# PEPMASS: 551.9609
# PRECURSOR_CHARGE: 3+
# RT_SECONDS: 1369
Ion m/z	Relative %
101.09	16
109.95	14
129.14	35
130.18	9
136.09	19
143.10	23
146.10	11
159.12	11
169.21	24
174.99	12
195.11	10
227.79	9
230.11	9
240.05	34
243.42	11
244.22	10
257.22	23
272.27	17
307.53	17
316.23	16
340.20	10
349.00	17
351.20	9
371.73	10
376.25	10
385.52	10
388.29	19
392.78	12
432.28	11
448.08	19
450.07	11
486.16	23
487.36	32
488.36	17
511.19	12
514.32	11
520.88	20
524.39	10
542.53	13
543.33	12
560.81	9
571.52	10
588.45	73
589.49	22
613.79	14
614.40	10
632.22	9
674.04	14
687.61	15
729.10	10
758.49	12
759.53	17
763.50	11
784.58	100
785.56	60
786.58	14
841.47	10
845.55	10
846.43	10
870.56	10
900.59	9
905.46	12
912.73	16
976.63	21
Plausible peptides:
#1 TQQQQQQPVTVGGVR (prob. 0.99)
Precursor error: +0.9 ppm | Explained intensity: 39% | Backbone bonds with an ion: 8 of 14 | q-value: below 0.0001 | From protein: Mitochondrial carrier superfamily protein (TGME49_293350, A0A125YWM7) | Position in protein: 179-193 | Organism: Toxoplasma gondii | Order not shown by the fragments: T1-Q2, G12-R15
Peak assignments: 230.11 (b2), 257.22 (y2-NH3), 340.20 (b3-H2O), 388.29 (y4), 392.78 (y8²⁺), 487.36 (y5), 520.88 (y10²⁺), 588.45 (y6), 589.49 (y6+i), 614.40 (b5), 687.61 (y7), 784.58 (y8), 785.56 (y8+i), 870.56 (b7), 912.73 (y9)

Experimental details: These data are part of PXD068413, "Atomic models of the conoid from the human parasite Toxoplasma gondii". Derived from Toxoplasma gondii. For digestion, trypsin was used. Analysis was carried out on Orbitrap Eclipse. Fragment tolerance: 0.5 m/z.